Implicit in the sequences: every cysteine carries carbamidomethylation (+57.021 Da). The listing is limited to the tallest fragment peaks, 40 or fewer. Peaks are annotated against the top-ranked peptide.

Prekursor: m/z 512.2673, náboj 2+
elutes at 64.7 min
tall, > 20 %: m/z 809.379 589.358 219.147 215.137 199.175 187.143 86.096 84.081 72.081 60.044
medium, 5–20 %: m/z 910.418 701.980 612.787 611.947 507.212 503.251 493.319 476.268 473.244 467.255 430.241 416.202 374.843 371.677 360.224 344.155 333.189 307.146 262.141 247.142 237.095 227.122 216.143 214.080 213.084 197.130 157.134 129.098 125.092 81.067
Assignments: {"72.08": "immonium V", "84.08": "immonium K-NH3", "86.10": "immonium L/I", "187.14": "a2", "197.13": "b2-H2O", "215.14": "b2", "333.19": "y2", "503.25": "prec-H2O^2", "809.38": "y6", "910.42": "y7"}
Suggested sequence: LTVDFDWK (prob. 85%)
Mods: none
Formula: C49H70N10O14
Source protein: Transmembrane emp24 domain-containing protein 10 (L484_015697, W9SPK8)
Residues: 115-122
Residues the ladder does not order: V3-D6, W7-K8

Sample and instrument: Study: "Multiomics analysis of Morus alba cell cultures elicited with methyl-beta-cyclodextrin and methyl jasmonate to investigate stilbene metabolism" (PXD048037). Material from Morus alba was analysed. Digestion protease: trypsin. Data were collected with CID fragmentation on 6550 iFunnel Q-TOF LC/MS.